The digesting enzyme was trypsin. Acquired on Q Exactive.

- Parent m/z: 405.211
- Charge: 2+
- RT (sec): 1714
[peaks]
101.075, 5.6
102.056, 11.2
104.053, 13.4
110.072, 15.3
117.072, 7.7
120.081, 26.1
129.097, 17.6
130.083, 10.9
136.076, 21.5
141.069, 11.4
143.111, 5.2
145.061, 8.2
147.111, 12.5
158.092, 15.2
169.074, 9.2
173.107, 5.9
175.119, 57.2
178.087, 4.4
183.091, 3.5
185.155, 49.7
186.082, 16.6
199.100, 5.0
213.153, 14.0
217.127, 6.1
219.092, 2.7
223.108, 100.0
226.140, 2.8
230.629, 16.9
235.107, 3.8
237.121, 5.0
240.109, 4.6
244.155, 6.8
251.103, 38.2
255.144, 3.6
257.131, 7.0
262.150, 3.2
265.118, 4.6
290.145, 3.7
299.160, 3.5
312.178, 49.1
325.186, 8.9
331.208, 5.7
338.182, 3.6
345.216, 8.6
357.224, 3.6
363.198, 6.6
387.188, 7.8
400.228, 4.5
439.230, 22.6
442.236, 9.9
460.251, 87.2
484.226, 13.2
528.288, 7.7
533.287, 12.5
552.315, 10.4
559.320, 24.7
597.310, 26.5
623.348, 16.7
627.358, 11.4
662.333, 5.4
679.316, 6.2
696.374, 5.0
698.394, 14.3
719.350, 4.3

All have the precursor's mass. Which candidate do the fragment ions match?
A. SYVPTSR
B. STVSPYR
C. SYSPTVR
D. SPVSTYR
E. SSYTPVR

Answer: A, SYVPTSR. Matched b and y ions stand at 7 for A, 2 for B, 3 for C, 3 for D and 1 for E.

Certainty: near certain
Fragment annotation: 175.119 y1 | 262.150 y2 | 363.198 y3 | 460.251 y4 | 230.629 y4^2 | 559.320 y5 | 251.103 b2 | 158.092 y1-NH3 | 442.236 y4-H2O | 223.108 a2 | 136.076 immonium Y